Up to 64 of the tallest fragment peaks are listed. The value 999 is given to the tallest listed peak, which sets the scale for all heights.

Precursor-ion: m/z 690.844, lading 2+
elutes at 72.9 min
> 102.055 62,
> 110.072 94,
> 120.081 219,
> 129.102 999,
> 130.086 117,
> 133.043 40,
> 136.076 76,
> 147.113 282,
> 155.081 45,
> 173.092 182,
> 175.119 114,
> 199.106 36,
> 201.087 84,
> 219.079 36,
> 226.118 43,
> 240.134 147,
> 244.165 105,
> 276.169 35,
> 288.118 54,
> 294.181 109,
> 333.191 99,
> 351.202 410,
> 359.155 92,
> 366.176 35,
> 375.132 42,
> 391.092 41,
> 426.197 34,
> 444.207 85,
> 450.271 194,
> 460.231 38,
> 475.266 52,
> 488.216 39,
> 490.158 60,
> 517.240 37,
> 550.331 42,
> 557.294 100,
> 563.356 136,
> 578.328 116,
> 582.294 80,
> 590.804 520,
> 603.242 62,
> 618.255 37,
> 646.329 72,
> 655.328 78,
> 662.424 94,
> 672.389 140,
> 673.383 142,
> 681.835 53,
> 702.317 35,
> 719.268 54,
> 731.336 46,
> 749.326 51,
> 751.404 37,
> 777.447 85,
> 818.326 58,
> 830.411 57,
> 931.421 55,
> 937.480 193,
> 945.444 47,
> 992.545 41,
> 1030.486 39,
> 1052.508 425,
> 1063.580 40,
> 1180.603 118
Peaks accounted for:
102.055 E immonium
120.081 F immonium
129.102 y1-H2O
130.086 y1-NH3
133.043 C(cam) immonium
147.113 y1
173.092 a2
201.087 b2
276.169 y2-H2O
294.181 y2
333.191 y3-H2O
351.202 y3
375.132 internal C(+57.02)DV
391.092 internal DC(+57.02)D
426.197 b4-H2O
444.207 b4
450.271 y4
488.216 internal C(+57.02)DVL
490.158 internal DC(+57.02)DV
563.356 y5
582.294 y10-NH3^2
590.804 y10^2
655.328 y11^2
662.424 y6
681.835 precursor-H2O^2
719.268 b6
777.447 y7
818.326 b7
931.421 b8
937.480 y8
1030.486 b9
1052.508 y9
1180.603 y10
Interpretation: AEKDC(+57.02)DVLVGFK (confident)
Calculated monoisotopic mass: 1379.6755 Da
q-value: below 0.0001
Species: Mus musculus
Measured neutral mass: 1379.673 Da

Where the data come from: organism=Mus musculus. Sample conditions: genotype: wild type; material: heart; extract: integral membrane fraction (carbonate-extracted); time: adult. Protein cleavage by trypsin.